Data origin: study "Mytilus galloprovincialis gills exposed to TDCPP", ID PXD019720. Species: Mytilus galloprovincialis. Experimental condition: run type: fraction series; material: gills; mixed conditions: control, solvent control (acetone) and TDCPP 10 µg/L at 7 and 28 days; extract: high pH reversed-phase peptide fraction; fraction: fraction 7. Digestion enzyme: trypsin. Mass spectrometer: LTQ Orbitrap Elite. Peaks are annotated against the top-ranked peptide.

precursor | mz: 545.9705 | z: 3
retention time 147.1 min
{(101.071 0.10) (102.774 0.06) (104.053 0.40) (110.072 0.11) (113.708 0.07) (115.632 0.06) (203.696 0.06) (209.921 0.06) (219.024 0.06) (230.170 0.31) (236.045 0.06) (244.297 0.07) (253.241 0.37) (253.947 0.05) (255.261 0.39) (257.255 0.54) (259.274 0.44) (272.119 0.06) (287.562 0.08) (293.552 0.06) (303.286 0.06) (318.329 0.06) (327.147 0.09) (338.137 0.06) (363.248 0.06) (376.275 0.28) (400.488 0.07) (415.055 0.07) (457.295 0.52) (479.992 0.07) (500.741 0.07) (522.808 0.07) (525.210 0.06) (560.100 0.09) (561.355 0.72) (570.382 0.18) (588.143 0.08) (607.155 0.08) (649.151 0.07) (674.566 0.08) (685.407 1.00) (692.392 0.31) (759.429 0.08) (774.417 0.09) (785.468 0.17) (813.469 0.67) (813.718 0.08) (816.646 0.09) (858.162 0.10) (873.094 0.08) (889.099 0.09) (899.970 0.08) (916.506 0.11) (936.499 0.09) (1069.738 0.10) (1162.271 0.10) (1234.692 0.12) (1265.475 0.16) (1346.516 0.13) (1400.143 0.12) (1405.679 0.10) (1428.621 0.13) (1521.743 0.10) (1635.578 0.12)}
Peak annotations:
101.071,immonium Q
104.053,immonium M
230.170,intact tag
376.275,y(1)
457.295,b(2)
561.355,y(3)
570.382,b(3)
685.407,b(4)
692.392,y(4)
785.468,a(5)
813.469,b(5)
Peptide candidates:
* (+229.16)-LNLDQMMGQK(+229.16) (prob. 0.99)
Monoisotopic mass: 1634.8890 Da
Matched intensity: 44%
Cleavages seen: 7 of 9
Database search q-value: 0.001
Protein: Dihydrolipoyl dehydrogenase (MGAL_10B044191, A0A8B6DQH5)
Residues: 114-123